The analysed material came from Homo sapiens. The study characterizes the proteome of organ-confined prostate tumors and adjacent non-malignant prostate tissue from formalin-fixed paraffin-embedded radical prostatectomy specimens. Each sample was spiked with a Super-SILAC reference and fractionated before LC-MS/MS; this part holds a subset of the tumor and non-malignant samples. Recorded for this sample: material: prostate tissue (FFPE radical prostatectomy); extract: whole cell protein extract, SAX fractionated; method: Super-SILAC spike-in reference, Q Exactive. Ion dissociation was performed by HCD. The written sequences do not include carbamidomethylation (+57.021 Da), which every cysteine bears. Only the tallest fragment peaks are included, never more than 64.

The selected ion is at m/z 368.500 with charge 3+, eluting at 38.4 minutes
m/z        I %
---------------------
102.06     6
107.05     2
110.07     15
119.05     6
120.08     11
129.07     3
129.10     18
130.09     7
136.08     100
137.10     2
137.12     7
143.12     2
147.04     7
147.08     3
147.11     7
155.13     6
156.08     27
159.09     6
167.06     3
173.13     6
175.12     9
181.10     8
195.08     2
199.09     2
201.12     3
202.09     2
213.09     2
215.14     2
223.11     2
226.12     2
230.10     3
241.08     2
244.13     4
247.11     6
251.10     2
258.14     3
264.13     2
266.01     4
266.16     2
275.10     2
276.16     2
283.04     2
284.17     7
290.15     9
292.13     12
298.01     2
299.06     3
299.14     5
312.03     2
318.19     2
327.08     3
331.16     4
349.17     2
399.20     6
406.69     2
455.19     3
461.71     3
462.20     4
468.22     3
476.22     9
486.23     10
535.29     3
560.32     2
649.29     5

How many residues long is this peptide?
It has 8 residues.

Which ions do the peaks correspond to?
Imm-Y = 136.08 | y1 = 156.08 | Imm-H = 110.07 | b2 = 292.13 | y4 = 486.23 | y2 = 284.17 | y3 = 399.20 | y5 = 649.29 | y7-NH3²⁺ = 462.20 | int. N(deam)K = 244.13 | int. SN(deam)K = 331.16 | b3 = 455.19 | y7-H2O²⁺ = 461.71 | y4-H2O = 468.22 | a2 = 264.13 | int. YS-CO = 223.11 | int. YS = 251.10 | b2-NH3 = 275.10 | y2-H2O = 266.16

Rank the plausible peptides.
YQYYSN(deam)KH (0.99)

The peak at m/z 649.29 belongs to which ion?
The peak at m/z 649.29 is y5: the last 5 residues (YSNKH), charge 1+.

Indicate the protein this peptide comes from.
Phospholipase A2, membrane associated (PLA2G2A, P14555), residues 129 to 136.

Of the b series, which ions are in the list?
b2 and b3.

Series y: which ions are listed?
y1, y2, y3, y4 and y5.